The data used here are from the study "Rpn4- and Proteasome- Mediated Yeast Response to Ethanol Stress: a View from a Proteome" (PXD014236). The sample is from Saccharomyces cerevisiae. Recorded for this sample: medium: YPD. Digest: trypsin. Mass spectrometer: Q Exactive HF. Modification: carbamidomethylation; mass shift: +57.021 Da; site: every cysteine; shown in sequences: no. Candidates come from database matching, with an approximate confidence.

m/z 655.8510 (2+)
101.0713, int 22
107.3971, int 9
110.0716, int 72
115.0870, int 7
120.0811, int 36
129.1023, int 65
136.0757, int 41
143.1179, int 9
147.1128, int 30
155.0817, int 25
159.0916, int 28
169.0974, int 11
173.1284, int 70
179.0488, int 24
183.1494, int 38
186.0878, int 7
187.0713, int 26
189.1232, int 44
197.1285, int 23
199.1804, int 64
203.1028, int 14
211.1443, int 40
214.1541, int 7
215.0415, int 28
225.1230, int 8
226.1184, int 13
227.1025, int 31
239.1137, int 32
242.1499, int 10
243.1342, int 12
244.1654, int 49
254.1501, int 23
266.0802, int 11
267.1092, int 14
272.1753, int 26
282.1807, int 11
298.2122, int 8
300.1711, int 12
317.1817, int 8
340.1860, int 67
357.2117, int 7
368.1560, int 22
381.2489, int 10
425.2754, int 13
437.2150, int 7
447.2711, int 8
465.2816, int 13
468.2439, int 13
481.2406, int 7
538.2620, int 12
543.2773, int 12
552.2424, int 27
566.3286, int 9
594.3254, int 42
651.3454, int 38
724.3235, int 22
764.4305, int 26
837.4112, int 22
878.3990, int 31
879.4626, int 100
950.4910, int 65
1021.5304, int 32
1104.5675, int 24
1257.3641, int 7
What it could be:
1) IITHEGLDAATVA, 0.99
Mods: none
Chemical formula: C57H95N15O20
Theoretical neutral mass: 1309.6878 Da
Precursor error: -0.3 ppm
Explained intensity: 35%
Backbone bonds with an ion: 8 of 12
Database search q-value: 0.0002
Taxon: Saccharomyces cerevisiae
Measured neutral mass: 1309.687 Da
Cleavage: one end was not made by the enzyme
Stretches of unproven order: I1-H4, V12-A13
Identified fragments: 110.0716: imm(H) | 189.1232: y2 | 199.1804: a2 | 368.1560: internal THE | 437.2150: internal HEGL | 447.2711: b4-H2O | 465.2816: b4 | 481.2406: internal ITHE | 566.3286: a5 | 594.3254: b5 | 651.3454: b6 | 764.4305: b7 | 879.4626: b8 | 950.4910: b9 | 1021.5304: b10 | 1104.5675: b11-H2O